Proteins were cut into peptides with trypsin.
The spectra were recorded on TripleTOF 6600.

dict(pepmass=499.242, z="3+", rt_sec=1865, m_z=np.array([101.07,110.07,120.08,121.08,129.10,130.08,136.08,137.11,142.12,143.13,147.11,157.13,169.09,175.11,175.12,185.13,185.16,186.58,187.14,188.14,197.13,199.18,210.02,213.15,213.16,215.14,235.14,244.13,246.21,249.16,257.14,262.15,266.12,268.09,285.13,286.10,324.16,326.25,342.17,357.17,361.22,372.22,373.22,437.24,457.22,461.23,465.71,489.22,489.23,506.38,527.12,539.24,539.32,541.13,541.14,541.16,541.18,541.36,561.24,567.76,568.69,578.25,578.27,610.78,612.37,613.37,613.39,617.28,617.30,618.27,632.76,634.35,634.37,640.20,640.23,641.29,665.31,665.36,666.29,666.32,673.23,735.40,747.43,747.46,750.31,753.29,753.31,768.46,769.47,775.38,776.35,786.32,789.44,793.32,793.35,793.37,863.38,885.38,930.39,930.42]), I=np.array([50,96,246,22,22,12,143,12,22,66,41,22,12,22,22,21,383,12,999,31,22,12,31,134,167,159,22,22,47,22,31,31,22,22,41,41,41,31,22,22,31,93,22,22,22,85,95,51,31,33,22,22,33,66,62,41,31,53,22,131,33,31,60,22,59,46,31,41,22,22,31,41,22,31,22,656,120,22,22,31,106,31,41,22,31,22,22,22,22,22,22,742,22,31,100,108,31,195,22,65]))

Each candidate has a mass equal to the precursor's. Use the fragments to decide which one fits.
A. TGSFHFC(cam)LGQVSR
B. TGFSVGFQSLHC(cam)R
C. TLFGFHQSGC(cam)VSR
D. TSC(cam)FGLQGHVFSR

Answer: C

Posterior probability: 99%
Fragment ions: 187.14: a2 | 641.29: y11^2 | 120.08: F immonium | 215.14: b2 | 567.76: y10^2 | 665.31: y6 | 793.37: y7 | 465.71: y8^2 | 930.42: y8 | 578.27: y5 | 101.07: Q immonium | 262.15: y2 | 361.22: y3 | 489.23: int(FGFH) | 632.76: y11-17^2 | 666.32: y6 M+1 | 121.08: F immonium M+1 | 175.12: y1 | 197.13: b2-18 | 539.24: y9^2 | 561.24: y5-17 | 775.38: y7-18 | 776.35: y7-17